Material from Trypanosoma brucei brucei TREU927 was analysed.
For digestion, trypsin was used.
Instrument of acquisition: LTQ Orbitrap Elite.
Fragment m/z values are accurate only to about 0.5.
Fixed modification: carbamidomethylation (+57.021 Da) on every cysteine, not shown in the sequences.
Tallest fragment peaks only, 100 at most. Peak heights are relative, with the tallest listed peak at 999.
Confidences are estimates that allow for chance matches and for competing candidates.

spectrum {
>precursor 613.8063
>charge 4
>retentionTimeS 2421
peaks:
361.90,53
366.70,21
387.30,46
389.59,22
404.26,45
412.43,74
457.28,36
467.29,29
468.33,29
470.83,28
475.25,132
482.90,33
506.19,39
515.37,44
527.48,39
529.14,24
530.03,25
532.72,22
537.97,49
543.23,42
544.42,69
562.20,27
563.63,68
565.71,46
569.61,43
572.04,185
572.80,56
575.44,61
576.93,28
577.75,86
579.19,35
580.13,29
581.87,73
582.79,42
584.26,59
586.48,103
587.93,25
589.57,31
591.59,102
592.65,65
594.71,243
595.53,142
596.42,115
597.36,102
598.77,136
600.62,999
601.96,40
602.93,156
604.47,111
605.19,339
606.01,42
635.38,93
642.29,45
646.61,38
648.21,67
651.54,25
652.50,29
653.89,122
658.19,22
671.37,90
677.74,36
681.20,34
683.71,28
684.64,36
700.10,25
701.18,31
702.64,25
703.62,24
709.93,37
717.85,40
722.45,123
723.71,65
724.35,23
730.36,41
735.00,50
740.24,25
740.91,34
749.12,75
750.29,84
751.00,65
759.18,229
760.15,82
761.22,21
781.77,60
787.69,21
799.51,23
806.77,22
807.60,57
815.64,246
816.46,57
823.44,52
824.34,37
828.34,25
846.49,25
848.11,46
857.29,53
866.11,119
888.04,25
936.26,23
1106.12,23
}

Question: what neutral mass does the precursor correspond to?
It is 2451.196 Da, since (m/z − 1.00728) × 4 gives that value.

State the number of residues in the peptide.
Number of residues: 22.

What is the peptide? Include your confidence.
QHLIAVSAEDHIMAITSCAQTR
Match probability: 99%

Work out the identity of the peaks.
m/z 404.26: y3
m/z 635.38: y5
m/z 722.45: y6
m/z 823.44: y7
m/z 759.18: b14 2+
m/z 815.64: b15 2+
m/z 866.11: b16 2+
m/z 577.75: b16 3+

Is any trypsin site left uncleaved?
No missed cleavages.

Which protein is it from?
Pentacotripeptide-repeat region of PRORP domain-containing protein (Tb10.389.0260, Q388S7), residues 337 to 358.